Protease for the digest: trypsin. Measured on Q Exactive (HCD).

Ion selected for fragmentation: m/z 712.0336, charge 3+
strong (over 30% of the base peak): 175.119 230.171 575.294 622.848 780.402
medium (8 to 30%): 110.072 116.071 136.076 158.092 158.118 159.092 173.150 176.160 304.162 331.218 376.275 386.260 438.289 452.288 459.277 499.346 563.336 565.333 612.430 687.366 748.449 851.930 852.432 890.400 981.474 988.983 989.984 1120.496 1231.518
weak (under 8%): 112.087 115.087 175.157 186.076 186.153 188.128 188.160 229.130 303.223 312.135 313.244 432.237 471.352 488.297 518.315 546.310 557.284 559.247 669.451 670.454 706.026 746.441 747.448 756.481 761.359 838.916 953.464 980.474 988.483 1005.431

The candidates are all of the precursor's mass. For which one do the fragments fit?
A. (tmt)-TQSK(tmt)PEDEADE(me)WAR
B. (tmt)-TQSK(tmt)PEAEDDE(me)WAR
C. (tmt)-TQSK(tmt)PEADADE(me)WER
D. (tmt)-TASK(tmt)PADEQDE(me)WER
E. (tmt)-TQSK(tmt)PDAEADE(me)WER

Answer: A

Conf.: 90%
Matched peaks: 175.12 y1 +R, 432.24 y3 +WA, 575.29 y4 +E(me), 761.36 y6 +AD, 890.40 y7 +E, 1005.43 y8 +D, 1231.52 y10 +PE, 331.22 b1 +(tmt)-T, 459.28 b2 +Q, 546.31 b3 +S, 452.29 b4 2+ +K(tmt), 565.33 b6 2+ +PE, 622.85 b7 2+ +D, 687.37 b8 2+ +E, 780.40 b10 2+ +AD, 851.93 b11 2+ +E(me), 158.09 y1-NH3, 229.13 y2-NH3, 557.28 y4-H2O, 303.22 a1, 518.32 a3, 706.03 precursor-H2O 3+, 112.09 immonium R-NH3, 159.09 immonium W, 230.17 cleaved tag, 852.43 b11 2+ isotope